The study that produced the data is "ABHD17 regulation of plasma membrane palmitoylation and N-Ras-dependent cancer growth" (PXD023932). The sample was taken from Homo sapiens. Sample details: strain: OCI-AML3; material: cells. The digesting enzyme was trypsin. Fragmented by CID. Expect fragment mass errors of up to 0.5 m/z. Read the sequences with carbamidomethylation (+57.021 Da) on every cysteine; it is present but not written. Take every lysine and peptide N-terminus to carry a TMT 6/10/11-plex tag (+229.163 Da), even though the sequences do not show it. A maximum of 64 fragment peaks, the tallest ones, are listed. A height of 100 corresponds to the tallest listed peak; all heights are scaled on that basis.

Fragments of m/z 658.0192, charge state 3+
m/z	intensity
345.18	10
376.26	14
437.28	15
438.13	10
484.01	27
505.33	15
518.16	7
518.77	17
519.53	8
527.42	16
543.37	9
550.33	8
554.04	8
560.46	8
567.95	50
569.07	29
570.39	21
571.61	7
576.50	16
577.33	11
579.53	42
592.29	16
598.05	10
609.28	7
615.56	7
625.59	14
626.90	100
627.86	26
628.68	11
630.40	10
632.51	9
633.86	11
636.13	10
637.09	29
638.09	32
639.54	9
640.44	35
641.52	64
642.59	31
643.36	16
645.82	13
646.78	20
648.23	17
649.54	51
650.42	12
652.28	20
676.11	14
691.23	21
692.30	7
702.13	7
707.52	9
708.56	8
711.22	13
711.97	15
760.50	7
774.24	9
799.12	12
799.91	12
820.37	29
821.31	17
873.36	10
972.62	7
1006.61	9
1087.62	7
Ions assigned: 376.26 y1 +K, 505.33 y2 +E, 576.50 y3 +A, 691.23 y4 +S[Formyl], 820.37 y5 +E, 1006.61 y7 +SV, 702.13 y11^2, 570.39 b3 +NII, 707.52 b4 +H, 484.01 b7^2 +GSD, 527.42 b8^2 +S, 641.52 b10^2 +VE, 799.12 b13^2 +S[Formyl]AE, 567.95 b9-H2O^2, 652.28 precursor-H2O^3, 692.30 y4 iso1, 821.31 y5 iso1
Matches: {"NIIHGSDSVES[Formyl]AEK": "very likely"}
Monoisotopic mass: 1971.0315 Da
Explained intensity: 31%
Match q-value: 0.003
Source protein: Nucleoside diphosphate kinase A (NME1, P15531)
Position in protein: 115-128
Organism: Homo sapiens
Precursor neutral mass: 1971.036 Da
Stretches of unproven order: N1-I3, G5-D7